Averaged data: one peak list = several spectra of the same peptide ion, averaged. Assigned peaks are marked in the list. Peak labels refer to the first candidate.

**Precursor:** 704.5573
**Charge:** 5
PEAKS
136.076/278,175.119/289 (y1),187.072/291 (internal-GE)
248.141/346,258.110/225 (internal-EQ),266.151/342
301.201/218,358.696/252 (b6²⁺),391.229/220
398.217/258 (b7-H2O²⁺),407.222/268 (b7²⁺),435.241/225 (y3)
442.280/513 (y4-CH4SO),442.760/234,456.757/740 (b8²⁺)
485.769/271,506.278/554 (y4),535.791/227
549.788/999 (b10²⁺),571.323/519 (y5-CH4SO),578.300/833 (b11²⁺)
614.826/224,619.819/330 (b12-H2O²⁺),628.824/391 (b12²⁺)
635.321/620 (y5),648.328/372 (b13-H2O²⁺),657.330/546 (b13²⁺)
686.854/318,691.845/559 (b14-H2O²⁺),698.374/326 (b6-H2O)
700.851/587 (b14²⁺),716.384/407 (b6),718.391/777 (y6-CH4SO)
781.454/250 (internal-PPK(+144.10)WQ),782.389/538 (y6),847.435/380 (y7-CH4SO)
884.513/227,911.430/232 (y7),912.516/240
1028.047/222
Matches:
1. (+144.10)-SRSPGSPVGEGTGSPPK(+144.10)WQIGEQEFEALM(+15.99)R - strong
Formula: C147[13C]6H240N42[15N]2O49S
Calculated mass: 3517.7504 Da

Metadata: The biological material was derived from Plasmodium falciparum. The fragments were produced by HCD.